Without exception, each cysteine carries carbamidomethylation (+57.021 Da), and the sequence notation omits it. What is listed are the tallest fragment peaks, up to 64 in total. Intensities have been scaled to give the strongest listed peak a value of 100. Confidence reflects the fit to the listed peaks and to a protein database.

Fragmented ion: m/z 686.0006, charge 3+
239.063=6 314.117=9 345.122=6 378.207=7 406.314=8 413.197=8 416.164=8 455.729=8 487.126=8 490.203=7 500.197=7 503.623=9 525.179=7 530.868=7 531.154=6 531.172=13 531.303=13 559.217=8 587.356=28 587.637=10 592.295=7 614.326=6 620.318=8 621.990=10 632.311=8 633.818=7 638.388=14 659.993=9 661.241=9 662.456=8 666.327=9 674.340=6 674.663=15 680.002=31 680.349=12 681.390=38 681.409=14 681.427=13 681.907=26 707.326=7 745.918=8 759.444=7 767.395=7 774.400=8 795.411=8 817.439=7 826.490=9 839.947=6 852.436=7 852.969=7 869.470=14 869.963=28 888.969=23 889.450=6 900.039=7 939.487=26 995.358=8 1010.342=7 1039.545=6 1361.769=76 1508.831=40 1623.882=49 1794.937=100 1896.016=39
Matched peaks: 1794.937 = y16+, 1361.769 = y12+, 1623.882 = y14+, 1508.831 = y13+, 1896.016 = y17+, 681.390 = y12++, 680.002 = precursor-H2O+++, 587.356 = y10++, 939.487 = y17-H2O++, 888.969 = y16-H2O++, 869.470 = y15++, 826.490 = y7+, 745.918 = y13-H2O++, 378.207 = internal-TLY, 531.154 = b5-NH3+, 889.450 = y16-NH3++
Best hit: CTGNDFSTLYAPLIRDGR (weak)
Observed mass: 2054.980 Da

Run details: Sample organism: Arabidopsis thaliana. Sample conditions: material: seedlings; time: 10 days; extract: anti-GFP immunoprecipitation. Proteins were digested with trypsin. Instrument and fragmentation method: timsTOF Pro, CID.